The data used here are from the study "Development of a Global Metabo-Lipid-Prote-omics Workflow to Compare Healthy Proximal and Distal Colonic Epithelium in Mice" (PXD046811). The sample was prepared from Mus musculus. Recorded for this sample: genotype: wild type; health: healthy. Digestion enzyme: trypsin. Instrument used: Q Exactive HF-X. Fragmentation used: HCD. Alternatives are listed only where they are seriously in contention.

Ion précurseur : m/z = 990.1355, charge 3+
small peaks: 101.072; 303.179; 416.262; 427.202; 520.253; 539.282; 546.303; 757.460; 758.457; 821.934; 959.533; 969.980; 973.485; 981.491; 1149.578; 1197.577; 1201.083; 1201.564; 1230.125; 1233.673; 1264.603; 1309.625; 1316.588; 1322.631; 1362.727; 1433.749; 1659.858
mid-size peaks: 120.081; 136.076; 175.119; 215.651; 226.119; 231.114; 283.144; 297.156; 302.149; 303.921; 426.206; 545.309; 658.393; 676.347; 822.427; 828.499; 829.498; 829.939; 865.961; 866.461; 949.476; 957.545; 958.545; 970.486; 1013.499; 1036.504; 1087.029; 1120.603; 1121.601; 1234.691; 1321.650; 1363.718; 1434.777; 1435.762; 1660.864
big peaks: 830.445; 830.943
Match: STYDTDLFSPLLDAIHQSC(cam)GAPPYSGR 90%
Molecular formula: C130H194N34O44S
Calculated mass: 2967.3709 Da
Intensity explained: 16%
Bonds covered: 7 of 26
Source protein: Alanine--tRNA ligase, mitochondrial (Aars2, Q14CH7)
Protein's organism: Mus musculus
Fragment matches: 175.119: y1, 676.347: y6, 1316.588: y12, 969.980: y18 2+, 1013.499: y19 2+, 1087.029: y20 2+, 1201.083: y22 2+, 302.149: y3-NH3, 101.072: imm. Q, 120.081: imm. F, 136.076: imm. Y, 970.486: y18 2+ isotope